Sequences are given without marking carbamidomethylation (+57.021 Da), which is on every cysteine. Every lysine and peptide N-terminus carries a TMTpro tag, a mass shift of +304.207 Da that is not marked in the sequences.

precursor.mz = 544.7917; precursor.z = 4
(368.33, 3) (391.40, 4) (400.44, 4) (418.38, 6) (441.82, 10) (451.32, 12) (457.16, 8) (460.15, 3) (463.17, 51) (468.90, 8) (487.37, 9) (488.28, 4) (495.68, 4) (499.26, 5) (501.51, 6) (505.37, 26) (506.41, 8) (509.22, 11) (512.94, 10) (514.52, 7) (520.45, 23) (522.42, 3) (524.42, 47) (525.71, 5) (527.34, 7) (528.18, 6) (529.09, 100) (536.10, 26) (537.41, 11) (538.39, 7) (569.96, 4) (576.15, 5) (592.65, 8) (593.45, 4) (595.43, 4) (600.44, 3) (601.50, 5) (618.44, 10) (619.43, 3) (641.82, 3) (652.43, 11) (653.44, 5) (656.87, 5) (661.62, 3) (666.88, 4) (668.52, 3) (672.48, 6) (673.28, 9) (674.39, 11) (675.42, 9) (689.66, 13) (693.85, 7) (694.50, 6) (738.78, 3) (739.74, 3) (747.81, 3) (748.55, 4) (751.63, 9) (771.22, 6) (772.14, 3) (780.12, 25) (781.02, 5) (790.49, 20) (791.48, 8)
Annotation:
451.32  y1
595.43  y3
652.43  y4
537.41  y7^2
463.17  y10^3
751.63  y11^2
780.12  y12^2
418.38  b1
505.37  b2
618.44  b3
790.49  b5
689.66  b10^2
487.37  b2-18
600.44  b3-18
520.45  y12^3 or y2-18
506.41  b2+i
619.43  b3+i
653.44  y4+i
Assignment: LSIGDGQQHHM(ox)GGSK - 0.99
Mods: oxidation on M11 | Share of listed intensity explained: 37% | Bonds covered: 10 of 14 | From protein: Fibrinogen gamma chain (Fgg, P02680) | Protein positions: 418-432 | Taxon: Rattus norvegicus

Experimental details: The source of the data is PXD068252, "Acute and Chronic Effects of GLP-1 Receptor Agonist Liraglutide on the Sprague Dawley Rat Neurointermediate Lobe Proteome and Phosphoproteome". The sample material stems from Rattus norvegicus. Conditions of this sample: material: neurointermediate lobe of pituitary; strain: Sprague Dawley; fraction: 10. The protease here was trypsin. Instrument: Orbitrap Fusion Lumos (fragmentation by CID). Fragment masses are of low resolution, good to about 0.5 m/z.